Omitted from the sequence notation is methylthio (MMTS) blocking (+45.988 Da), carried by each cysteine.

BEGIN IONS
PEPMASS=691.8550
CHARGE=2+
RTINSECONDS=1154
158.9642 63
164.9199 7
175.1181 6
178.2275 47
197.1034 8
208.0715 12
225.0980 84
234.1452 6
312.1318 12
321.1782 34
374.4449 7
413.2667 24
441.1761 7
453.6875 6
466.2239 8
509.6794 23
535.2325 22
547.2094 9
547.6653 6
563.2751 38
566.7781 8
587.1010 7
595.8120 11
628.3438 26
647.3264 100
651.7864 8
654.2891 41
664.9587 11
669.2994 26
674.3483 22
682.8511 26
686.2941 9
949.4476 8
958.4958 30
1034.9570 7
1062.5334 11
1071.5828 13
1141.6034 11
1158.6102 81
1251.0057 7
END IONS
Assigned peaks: 197.1034 a(2)+; 225.0980 b(2)+; 234.1452 y(2)+; 312.1318 b(3)+; 321.1782 y(3)+; 466.2239 b(9)-H2O++; 566.7781 b(11)-NH3++; 682.8511 precursor-H2O++; 949.4476 b(9)+; 958.4958 y(9)+; 1062.5334 b(10)+; 1071.5828 y(10)+; 1158.6102 y(11)+
Candidate: SHSLSQHTAISSK (confidence 0.99)
Modifications: none
Calculated mass: 1381.6950 Da
Mass error: +0.3 ppm
Matched intensity: 37%
Source protein: Nuclear pore complex protein Nup153 (Nup153, E9Q3G8)
Protein's organism: Mus musculus
Observed mass: 1381.695 Da
Order not shown by the fragments: S1-H2, S5-A9, S12-K13

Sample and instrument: Species: Mus musculus. Experimental condition: strain: TSGFP trophoblast stem cell line; material: trophoblast stem cells; genotype: Tbl1x-3xFlag overexpression; treatment: PD0325901; dose: 3 µM; extract: anti-FLAG co-immunoprecipitation of nuclear extract, on-bead digest; method: Orbitrap Fusion Lumos. Digestion of the proteins employed trypsin. Dissociation method: HCD.